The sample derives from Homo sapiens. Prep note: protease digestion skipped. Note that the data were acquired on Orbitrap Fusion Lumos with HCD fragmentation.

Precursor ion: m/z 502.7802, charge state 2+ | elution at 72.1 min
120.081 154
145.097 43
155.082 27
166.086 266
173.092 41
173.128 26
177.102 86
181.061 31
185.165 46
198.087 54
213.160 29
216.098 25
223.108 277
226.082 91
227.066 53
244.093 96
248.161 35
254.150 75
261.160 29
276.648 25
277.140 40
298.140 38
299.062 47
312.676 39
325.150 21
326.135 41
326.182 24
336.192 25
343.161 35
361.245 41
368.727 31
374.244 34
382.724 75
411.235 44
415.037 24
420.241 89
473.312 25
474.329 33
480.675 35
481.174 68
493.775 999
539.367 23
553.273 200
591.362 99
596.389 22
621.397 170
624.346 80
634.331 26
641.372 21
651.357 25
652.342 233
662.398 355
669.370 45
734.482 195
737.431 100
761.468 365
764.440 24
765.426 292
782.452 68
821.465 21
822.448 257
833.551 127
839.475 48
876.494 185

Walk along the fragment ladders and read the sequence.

A precursor at m/z 502.7802 with charge 2+ means a neutral mass of 1003.546 Da.

Reading from the C-terminal end, the y series starts at water plus a proton (19.018):
y1 166.086: +147.068 = F
y2 223.108: +57.022 = G
y3 336.192: +113.084 = L/I
y5 591.362: +255.170 = a gap that fits R + V (order open)
y6 662.398: +71.036 = A
y7 761.468: +99.070 = V
y8 876.494: +115.026 = D
Difference between MH+ and the last y ion: 128.06 = Q

The b-ion series, read from the N-terminus, with a start of 1.007 (one proton):
b2 244.093: +243.086 = a gap that fits D + Q, or E + N, or G + W (order open)
b3 343.161: +99.068 = V
b? 669.370: +326.209 = a stretch of undetermined residues
b? 782.452: +113.082 = L/I
b? 839.475: +57.023 = G
Subtract the last b ion from the whole peptide (MH+, less water): 147.07 = F

From these steps alone: QDVA[255.170]LGF. L stands for leucine or isoleucine, which have the same mass.

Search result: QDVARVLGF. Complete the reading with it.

- RV: calculated 255.170, observed 255.170
Whole peptide: calculated 1003.545 Da, measured 1003.546.

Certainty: near certain
Ions assigned: 493.775 parent-H2O(2+), 761.468 y7, 662.398 y6, 765.426 b7-NH3, 223.108 y2, 166.086 y1, 822.448 b8-NH3, 652.342 b6-NH3, 553.273 b5-NH3, 876.494 y8, 120.081 Imm-F, 591.362 y5, 244.093 b2, 226.082 b2-H2O, 420.241 b8(2+), 382.724 b7-H2O(2+), 782.452 b7, 227.066 b2-NH3, 839.475 b8, 185.165 internal VL-CO, 669.370 b6, 411.235 b8-H2O(2+), 326.135 b3-NH3, 277.140 b5-NH3(2+), 343.161 b3, 213.160 internal VL, 651.357 b6-H2O, 216.098 a2, 276.648 b5-H2O(2+), 336.192 y3, 326.182 b6-H2O(2+), 764.440 b7-H2O, 325.150 b3-H2O, 821.465 b8-H2O, 641.372 a6